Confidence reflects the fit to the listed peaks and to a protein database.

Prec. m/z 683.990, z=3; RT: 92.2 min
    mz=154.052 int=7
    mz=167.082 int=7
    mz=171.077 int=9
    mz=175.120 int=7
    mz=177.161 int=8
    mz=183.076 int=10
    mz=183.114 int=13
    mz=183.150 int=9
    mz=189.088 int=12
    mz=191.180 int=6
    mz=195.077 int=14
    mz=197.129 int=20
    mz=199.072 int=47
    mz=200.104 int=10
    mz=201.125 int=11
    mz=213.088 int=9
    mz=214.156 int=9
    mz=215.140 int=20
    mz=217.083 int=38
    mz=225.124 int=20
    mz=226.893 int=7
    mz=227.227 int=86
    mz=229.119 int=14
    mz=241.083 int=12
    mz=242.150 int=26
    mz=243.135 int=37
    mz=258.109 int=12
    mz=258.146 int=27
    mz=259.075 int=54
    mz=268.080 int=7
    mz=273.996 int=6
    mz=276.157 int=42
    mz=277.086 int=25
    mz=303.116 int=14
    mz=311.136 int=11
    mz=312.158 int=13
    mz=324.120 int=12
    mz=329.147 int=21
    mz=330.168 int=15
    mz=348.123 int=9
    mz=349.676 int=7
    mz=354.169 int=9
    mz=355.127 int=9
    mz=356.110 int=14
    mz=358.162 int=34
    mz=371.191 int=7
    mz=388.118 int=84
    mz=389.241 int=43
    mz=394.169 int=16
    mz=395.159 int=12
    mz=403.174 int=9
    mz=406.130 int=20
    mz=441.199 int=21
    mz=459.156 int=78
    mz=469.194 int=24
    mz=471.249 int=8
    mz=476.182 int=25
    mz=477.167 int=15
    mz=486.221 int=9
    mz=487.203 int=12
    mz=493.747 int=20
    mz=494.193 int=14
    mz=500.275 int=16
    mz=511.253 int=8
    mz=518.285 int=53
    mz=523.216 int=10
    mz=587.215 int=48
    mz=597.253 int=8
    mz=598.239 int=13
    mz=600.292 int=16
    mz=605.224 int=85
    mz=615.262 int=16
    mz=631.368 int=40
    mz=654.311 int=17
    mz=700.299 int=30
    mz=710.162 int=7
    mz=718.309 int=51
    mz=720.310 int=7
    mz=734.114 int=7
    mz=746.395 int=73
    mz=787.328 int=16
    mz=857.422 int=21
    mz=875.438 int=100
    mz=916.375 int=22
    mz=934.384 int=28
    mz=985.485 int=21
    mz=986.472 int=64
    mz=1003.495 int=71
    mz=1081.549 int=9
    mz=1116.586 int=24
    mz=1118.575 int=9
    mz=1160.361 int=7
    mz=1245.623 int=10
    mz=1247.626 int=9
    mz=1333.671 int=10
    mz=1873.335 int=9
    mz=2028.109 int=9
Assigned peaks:
- y2 +EK, 276.157
- y3 +L, 389.241
- y4 +E, 518.285
- y5 +L, 631.368
- y6 +D, 746.395
- y7 +E, 875.438
- y8 +Q, 1003.495
- y9 +L, 1116.586
- y10 +E, 1245.623
- b2 +EM[+15.9949], 277.086
- b3 +E, 406.130
- b4 +A, 477.167
- b5 +Q, 605.224
- b6 +I, 718.309
- b8 +SE, 934.384
- y2-H2O, 258.146
- y4-H2O, 500.275
- y7-H2O, 857.422
- y8-H2O, 985.485
- y8-NH3, 986.472
- b2-CH4SO, 213.088
- b2-H2O, 259.075
- b3-H2O, 388.118
- b4-H2O, 459.156
- b5-H2O, 587.215
- b6-CH4SO, 654.311
- b6-H2O, 700.299
- b7-H2O, 787.328
- b8-H2O, 916.375
- int. IS-H2O, 183.114
- int. SE-CO, 189.088
- int. SE-H2O, 199.072
- int. AQ, 200.104
- int. IS, 201.125
- int. QI-CO, 214.156
- int. EL-CO, 215.140
- int. SE, 217.083
- int. EL-H2O, 225.124
- int. DL, 229.119
- int. QI, 242.150
- int. EL, 243.135
- int. QE, 258.109
- int. EAQ-H2O, 311.136
- int. ISE-H2O, 312.158
- int. EAQ, 329.147
- int. ISE, 330.168
- int. M[+15.9949]EA, 348.123
- int. EDL, 358.162
- int. ELQ, 371.191
- int. DLEL, 471.249
- int. M[+15.9949]EAQ, 476.182
- int. LQED, 486.221
- int. EDLE, 487.203
Leading candidate: EM[+15.9949]EAQISELQEDLELEK
Confidence: 0.99
Molecular formula: C85H140N20O36S
Calculated monoisotopic mass: 2048.9460 Da
Cleavages seen: 14 of 16
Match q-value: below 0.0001
Species: Danio rerio
Order not shown by the fragments: E1-M2, E16-K17

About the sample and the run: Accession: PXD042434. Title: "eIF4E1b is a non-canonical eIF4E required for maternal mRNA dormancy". The biological source of the sample is Danio rerio. Cleavage enzyme: trypsin. Fragmentation was carried out by HCD.